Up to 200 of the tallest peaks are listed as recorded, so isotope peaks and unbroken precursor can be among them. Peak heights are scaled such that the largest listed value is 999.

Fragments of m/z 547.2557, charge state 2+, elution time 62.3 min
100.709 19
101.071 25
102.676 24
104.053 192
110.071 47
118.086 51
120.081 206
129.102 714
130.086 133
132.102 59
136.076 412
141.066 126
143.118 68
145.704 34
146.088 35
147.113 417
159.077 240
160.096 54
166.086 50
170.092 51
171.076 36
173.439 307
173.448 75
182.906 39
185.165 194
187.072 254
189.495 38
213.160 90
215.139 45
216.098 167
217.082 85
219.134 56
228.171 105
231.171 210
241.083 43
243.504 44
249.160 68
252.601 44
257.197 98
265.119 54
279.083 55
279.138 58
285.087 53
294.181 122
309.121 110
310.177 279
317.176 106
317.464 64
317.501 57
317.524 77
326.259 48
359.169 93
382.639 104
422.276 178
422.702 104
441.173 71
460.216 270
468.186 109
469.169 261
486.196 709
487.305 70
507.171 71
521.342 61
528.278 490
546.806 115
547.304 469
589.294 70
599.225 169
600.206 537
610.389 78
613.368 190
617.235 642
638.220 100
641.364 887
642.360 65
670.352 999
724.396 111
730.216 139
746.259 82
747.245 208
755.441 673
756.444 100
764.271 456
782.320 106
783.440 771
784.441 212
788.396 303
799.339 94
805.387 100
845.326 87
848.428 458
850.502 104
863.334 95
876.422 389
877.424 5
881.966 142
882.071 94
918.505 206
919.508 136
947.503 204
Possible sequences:
1. QENNMM[+15.9949]VLV	99%
Modified residues: oxidation on M6; Precursor mass error: +2.3 ppm; Intensity explained: 23%; Bond coverage: 5 of 8; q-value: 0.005; From protein: StAR-related lipid transfer protein 7, mitochondrial (STARD7, Q9NQZ5); Precursor neutral mass: 1092.497 Da; Residues the ladder does not order: Q1-N4
Fragment matches:
| m/z | ion |
|---|---|
| 101.071 | a1 |
| 104.053 | M immonium |
| 118.086 | y1 |
| 213.160 | y2-H2O |
| 231.171 | y2 |
| 241.083 | b2-NH3 |
| 468.186 | b4-H2O |
| 469.169 | b4-NH3 |
| 486.196 | b4 |
| 507.171 | internal-NNMM[+15.9949] |
| 599.225 | b5-H2O |
| 600.206 | b5-NH3 |
| 617.235 | b5 |
| 746.259 | b6-H2O |
| 747.245 | b6-NH3 |
| 764.271 | b6 |
| 799.339 | b7-CH4SO |
| 845.326 | b7-H2O |
| 863.334 | b7 |

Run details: The biological source of the sample is Homo sapiens. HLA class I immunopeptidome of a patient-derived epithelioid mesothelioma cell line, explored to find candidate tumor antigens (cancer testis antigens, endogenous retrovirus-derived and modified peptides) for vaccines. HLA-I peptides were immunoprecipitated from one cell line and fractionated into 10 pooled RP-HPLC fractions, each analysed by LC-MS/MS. Undigested sample; no protease applied. Source instrument: Orbitrap Fusion.